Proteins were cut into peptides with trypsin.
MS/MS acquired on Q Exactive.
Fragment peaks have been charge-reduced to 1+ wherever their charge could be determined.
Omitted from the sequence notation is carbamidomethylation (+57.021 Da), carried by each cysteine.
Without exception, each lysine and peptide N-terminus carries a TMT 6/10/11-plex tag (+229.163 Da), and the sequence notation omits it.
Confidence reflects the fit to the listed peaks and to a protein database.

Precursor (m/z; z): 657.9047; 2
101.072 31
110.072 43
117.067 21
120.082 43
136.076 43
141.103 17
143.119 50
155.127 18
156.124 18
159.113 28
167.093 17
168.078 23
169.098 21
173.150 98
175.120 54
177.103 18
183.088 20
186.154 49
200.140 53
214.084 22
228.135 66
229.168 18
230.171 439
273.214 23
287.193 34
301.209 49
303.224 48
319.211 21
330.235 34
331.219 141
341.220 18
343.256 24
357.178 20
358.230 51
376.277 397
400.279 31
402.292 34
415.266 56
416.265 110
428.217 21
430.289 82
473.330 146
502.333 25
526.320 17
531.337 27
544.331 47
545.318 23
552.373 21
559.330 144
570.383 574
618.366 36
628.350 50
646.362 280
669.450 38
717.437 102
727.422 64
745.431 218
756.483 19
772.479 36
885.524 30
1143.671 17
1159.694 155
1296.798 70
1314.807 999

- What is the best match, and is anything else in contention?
  TVESVPPK [very high]

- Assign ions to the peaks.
  precursor 1314.807, y3 570.383, tag ion 230.171, y1 376.277, b4 646.362, b5 745.431, y2 473.330, b3 559.330, b1 331.219, a5 717.437, b2 430.289, b5-H2O 727.422, b4-H2O 628.350, a1 303.224, y4 669.450, a4 618.366, a2 402.292, y6 885.524, a3 531.337, y3-H2O 552.373, y5 756.483

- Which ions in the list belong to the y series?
  y1, y2, y3, y4, y5 and y6.